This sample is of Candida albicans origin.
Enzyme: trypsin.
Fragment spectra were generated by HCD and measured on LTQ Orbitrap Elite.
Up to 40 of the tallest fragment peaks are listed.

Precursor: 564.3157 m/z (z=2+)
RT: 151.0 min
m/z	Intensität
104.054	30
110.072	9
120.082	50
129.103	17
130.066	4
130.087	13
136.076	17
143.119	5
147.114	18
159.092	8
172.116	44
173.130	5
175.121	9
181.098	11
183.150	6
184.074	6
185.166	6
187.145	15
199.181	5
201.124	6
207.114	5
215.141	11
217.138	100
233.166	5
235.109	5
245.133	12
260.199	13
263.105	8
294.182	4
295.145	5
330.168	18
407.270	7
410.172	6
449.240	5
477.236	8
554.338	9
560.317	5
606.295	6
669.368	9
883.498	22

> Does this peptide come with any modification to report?
Modifications to report: none.

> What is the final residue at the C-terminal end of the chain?
K, that is, lysine.

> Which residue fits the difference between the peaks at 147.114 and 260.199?
With a residue mass of 113.084, leucine or isoleucine (L/I) matches the gap of 113.085.

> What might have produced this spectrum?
{"MITIDFFLK": "confident, 99%"}

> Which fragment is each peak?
{"immonium M": 104.054, "immonium F": 120.082, "y1-H2O": 129.103, "y1-NH3": 130.087, "y1": 147.114, "int. IT-CO": 187.145, "int. IT": 215.141, "a2": 217.138, "int. DF-CO": 235.109, "b2": 245.133, "y2": 260.199, "int. DF": 263.105, "int. FF": 295.145, "int. TID": 330.168, "y3": 407.270, "int. DFF": 410.172, "int. TIDF": 477.236, "y4": 554.338, "y5": 669.368, "y7": 883.498}

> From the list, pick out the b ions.
b2.

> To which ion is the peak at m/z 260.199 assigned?
That's y2 at m/z 260.199, in other words the last 2 residues (LK), charge 1+.

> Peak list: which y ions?
y1, y2, y3, y4, y5 and y7.